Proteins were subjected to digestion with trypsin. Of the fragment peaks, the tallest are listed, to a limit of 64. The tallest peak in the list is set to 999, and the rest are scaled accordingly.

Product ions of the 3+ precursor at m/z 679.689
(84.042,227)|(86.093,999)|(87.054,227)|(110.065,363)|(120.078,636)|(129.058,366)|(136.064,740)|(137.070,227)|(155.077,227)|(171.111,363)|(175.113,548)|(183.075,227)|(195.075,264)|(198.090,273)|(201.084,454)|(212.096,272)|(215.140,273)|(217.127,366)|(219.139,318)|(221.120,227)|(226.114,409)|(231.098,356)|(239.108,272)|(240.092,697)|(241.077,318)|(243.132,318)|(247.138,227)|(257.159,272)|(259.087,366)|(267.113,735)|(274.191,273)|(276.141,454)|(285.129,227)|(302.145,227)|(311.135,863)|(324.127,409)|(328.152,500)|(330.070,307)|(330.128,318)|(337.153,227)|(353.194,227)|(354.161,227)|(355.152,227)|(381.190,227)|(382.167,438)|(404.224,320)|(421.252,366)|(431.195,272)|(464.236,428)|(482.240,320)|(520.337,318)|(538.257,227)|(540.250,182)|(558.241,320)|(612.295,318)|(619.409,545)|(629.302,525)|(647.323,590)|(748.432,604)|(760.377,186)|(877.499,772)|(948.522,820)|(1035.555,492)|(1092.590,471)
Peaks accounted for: 87.05 imm N; 175.11 y1; 239.11 b2-H2O; 240.09 b2-NH3; 257.16 y2-NH3; 274.19 y2; 311.14 b3-NH3; 328.15 b3; 330.13 internal AEE; 381.19 b4-H2O; 382.17 b4-NH3; 404.22 y3-NH3; 421.25 y3; 482.24 b5-H2O; 520.34 y4; 538.26 y10-NH3^2; 619.41 y5; 629.30 b6-H2O; 647.32 b6; 748.43 y6; 760.38 b7; 877.50 y7; 948.52 y8; 1035.56 y9; 1092.59 y10
Best candidate: QQAATFLNAGSAEEVVFVR
Confidence: confident, 99%
Molecular formula: C90H141N25O29; Theoretical neutral mass: 2036.0327 Da; Intensity explained: 45%; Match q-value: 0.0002